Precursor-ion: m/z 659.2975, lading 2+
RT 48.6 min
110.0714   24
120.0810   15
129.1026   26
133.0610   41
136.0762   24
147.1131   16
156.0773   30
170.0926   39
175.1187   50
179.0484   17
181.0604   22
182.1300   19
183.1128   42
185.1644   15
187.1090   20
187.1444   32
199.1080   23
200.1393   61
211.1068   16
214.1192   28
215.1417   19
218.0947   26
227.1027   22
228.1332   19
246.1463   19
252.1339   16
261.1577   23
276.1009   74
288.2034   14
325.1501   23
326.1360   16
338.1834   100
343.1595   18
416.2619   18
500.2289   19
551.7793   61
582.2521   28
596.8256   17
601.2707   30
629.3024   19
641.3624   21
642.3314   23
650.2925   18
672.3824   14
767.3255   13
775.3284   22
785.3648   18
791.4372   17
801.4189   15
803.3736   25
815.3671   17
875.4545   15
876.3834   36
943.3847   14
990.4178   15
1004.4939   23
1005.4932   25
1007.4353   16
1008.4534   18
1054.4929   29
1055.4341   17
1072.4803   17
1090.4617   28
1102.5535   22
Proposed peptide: QVDVTSFAGHPC(cam)
Estimated confidence: 0.98
Formula: C56H84N16O19S
Calculated mass: 1316.5819 Da
Precursor mass error: -1.1 ppm
Matched intensity: 24%
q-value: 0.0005
From protein: Agrin (AGRN, O00468)
Residues: 1811-1822
Termini: one end was not made by the enzyme
Order taken from the database: Q1-V2, S6-H10
Peak identities: {"y1": 179.05, "y2": 276.10, "y7": 775.33, "y8": 876.38, "y10": 1090.46, "b2": 228.13, "b3": 343.16, "b2-NH3": 211.11, "b3-H2O": 325.15, "b3-NH3": 326.14, "a2": 200.14, "parent-H2O++": 650.29, "Imm-H": 110.07, "Imm-F": 120.08}

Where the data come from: This one is from Homo sapiens. Proteins were digested with trypsin. Tandem mass spectra were obtained on Orbitrap Exploris 480 by means of HCD fragmentation.